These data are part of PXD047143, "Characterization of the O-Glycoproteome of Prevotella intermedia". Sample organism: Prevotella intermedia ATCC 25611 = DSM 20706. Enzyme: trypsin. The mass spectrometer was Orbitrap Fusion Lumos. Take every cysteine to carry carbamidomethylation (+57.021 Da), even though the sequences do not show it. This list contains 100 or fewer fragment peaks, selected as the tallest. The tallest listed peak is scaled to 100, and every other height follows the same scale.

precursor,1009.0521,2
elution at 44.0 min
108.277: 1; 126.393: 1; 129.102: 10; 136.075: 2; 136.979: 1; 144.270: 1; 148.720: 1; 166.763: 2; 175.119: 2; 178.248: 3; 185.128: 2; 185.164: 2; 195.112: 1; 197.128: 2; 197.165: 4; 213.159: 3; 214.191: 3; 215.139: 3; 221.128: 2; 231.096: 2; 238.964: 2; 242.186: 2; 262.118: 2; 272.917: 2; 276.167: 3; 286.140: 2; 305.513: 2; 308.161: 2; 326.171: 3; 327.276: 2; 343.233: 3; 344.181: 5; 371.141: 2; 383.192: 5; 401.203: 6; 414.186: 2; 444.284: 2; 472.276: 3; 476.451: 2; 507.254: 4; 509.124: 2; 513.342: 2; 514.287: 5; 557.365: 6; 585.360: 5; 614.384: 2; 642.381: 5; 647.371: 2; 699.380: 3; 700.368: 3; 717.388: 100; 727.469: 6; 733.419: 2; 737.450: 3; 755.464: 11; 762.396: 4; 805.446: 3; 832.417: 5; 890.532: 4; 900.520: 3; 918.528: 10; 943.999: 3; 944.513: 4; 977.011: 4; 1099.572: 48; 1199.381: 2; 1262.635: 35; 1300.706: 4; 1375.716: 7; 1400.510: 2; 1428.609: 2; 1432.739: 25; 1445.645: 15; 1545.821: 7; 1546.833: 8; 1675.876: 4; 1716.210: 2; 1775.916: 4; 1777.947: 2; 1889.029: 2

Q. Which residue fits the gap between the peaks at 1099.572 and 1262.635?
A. Observed 163.063, residue mass 163.063, matched to tyrosine (Y).

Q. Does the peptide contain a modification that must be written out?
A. No, none.

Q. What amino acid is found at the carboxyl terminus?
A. That is arginine (R).

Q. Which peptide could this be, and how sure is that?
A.
  KITELGIYPAVDPLGSTSR 99%

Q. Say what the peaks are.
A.
- imm. Y, 136.075
- y1+, 175.119
- int(IT-H2O), 197.128
- a2+, 214.191
- int(IT), 215.139
- int(TE), 231.096
- b2+, 242.186
- int(AVD), 286.140
- int(DPL), 326.171
- b3+, 343.233
- int(ITE), 344.181
- int(PAVD), 383.192
- int(TELG), 401.203
- a4+, 444.284
- b4+, 472.276
- y5+, 507.254
- a5+, 557.365
- b5+, 585.360
- a6+, 614.384
- b6+, 642.381
- b13++, 699.380
- y7-NH3+, 700.368
- y7+, 717.388
- a7+, 727.469
- b7-H2O+, 737.450
- b7+, 755.464
- y8+, 832.417
- a8+, 890.532
- b8-H2O+, 900.520
- b8+, 918.528
- y11+, 1099.572
- y12+, 1262.635
- b12+, 1300.706
- y13+, 1375.716
- y14+, 1432.739
- y15+, 1545.821
- y15+ isotope, 1546.833
- y17+, 1775.916

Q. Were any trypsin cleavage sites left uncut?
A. 1 (after K1).